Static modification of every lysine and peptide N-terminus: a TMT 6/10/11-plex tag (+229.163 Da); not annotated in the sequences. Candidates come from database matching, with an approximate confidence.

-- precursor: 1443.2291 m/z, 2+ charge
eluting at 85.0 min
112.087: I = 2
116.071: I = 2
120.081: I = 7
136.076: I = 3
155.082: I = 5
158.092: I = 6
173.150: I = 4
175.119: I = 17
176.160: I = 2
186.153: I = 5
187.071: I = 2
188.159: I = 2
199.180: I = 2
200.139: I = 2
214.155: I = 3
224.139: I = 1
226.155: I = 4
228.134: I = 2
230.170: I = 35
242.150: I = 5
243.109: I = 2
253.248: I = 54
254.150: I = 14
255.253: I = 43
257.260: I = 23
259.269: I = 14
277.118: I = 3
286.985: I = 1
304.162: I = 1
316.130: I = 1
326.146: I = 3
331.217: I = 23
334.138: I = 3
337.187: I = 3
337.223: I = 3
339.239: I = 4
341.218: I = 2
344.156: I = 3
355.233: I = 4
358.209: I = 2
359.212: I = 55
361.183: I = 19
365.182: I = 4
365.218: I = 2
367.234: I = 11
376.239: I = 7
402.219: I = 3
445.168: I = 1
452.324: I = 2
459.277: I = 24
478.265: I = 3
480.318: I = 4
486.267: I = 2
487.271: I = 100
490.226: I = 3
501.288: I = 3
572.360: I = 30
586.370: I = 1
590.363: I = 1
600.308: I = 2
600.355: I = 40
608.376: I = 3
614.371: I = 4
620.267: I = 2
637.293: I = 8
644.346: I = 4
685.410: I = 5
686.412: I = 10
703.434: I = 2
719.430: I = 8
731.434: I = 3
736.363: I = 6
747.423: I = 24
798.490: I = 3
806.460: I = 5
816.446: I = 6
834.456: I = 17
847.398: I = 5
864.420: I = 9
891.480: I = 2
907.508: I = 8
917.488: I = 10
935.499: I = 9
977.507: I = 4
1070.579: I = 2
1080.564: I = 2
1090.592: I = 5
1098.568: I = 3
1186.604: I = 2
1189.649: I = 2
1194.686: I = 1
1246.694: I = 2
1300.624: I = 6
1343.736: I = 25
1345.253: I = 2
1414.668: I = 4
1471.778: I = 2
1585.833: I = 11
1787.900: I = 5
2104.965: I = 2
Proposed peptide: EQIFSTYSDNQPGVLIQVFEGER
Chance of being right: 99%
Other contenders: nothing close
Mods: only the fixed ones
Molecular formula: C126[13C]4H198N31[15N]O42
Calculated monoisotopic mass: 2884.4446 Da
Mass error: -0.3 ppm
Intensity explained: 72%
Observed mass: 2884.444 Da
Residues the ladder does not order: S8-D9, P12-G13
Assigned peaks:
175.119: y1
304.162: y2
361.183: y3
490.226: y4
637.293: y5
736.363: y6
864.420: y7
977.507: y8
1090.592: y9
1189.649: y10
1343.736: y12
1471.778: y13
1585.833: y14
1787.900: y16
359.212: b1
487.271: b2
600.355: b3
747.423: b4
834.456: b5
935.499: b6
1098.568: b7
1300.624: b9
1414.668: b10
158.092: y1-NH3
344.156: y3-NH3
620.267: y5-NH3
847.398: y7-NH3
816.446: b5-H2O
917.488: b6-H2O
1080.564: b7-H2O
331.217: a1
459.277: a2
572.360: a3
719.430: a4
806.460: a5
907.508: a6
1070.579: a7
155.082: int PG
187.071: int EG
200.139: int QV-CO
214.155: int QI-CO
228.134: int QV
242.150: int QI
243.109: int NQ
254.150: int PGV
277.118: int FE
316.130: int FEG-H2O
334.138: int FEG
341.218: int IQV
355.233: int LIQ
367.234: int PGVL
445.168: int SDNQ
480.318: int PGVLI
608.376: int PGVLIQ
112.087: imm(R-NH3)
120.081: imm(F)
136.076: imm(Y)
230.170: tag ion

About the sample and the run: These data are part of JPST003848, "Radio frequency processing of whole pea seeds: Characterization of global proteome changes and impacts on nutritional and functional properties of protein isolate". The sample was sourced from Lathyrus oleraceus subsp. oleraceus. The sample: material: seed protein isolate. The digesting enzyme was trypsin. Instrument used: Q Exactive.